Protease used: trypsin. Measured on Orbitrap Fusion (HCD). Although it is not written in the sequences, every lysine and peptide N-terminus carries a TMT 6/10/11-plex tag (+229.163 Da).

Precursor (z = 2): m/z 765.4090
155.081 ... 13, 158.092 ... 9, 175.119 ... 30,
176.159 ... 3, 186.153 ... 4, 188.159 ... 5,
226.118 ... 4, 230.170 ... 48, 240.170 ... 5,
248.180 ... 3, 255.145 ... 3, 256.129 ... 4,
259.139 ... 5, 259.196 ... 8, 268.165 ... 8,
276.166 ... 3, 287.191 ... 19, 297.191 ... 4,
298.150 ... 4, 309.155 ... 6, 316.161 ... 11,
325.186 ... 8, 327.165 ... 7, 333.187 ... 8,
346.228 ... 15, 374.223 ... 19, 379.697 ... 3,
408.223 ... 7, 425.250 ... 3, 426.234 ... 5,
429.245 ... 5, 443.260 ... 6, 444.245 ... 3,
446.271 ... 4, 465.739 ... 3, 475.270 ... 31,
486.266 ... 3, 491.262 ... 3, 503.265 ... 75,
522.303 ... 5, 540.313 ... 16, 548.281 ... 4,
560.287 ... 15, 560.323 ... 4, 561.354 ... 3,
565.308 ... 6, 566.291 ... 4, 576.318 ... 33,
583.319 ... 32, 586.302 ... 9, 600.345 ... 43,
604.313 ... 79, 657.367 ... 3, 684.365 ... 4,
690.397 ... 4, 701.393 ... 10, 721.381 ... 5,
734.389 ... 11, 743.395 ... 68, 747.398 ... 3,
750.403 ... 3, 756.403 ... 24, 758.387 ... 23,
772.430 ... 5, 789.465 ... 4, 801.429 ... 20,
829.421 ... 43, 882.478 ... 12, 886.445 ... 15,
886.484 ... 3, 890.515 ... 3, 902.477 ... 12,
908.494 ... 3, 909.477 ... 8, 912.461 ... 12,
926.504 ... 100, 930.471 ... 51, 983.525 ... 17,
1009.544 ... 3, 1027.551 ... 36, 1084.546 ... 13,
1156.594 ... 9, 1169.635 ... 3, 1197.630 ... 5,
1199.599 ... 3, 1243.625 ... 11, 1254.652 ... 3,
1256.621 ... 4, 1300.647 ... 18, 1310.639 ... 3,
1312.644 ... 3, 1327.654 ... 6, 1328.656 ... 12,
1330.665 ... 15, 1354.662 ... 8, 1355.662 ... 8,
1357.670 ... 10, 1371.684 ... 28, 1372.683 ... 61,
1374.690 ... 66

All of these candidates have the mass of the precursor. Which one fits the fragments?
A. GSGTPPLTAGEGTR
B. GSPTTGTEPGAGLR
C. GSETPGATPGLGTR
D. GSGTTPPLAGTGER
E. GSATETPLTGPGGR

Option: C; peptide: GSETPGATPGLGTR. Looking at matched b and y ions, we get 9 for A, 5 for B, 21 for C, 6 for D and 6 for E.

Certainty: 0.99
Peak identities: 155.081 = internal PG, 158.092 = y(1)-NH3, 175.119 = y(1), 226.118 = internal PGA, 230.170 = cleaved tag, 256.129 = internal TPG, 259.139 = y(2)-NH3, 259.196 = a(1), 268.165 = internal PGL, 276.166 = y(2), 287.191 = b(1), 316.161 = y(3)-NH3, 325.186 = internal PGLG, 327.165 = internal TPGA, 333.187 = y(3), 346.228 = a(2), 374.223 = b(2), 426.234 = internal PGLGT, 429.245 = y(4)-NH3, 446.271 = y(4), 475.270 = a(3), 486.266 = y(5)-NH3, 503.265 = b(3), 576.318 = a(4), 583.319 = y(6)-NH3, 586.302 = b(4)-H2O, 600.345 = y(6), 604.313 = b(4), 684.365 = y(7)-NH3, 701.393 = y(7), 756.403 = parent-H2O 2+, 758.387 = b(6), 772.430 = y(8), 801.429 = a(7), 829.421 = b(7), 902.477 = a(8), 908.494 = y(10)-H2O, 909.477 = y(10)-NH3, 912.461 = b(8)-H2O, 926.504 = y(10), 930.471 = b(8), 1009.544 = y(11)-H2O, 1027.551 = y(11), 1084.546 = b(10), 1156.594 = y(12), 1169.635 = a(11), 1197.630 = b(11), 1243.625 = y(13), 1254.652 = b(12)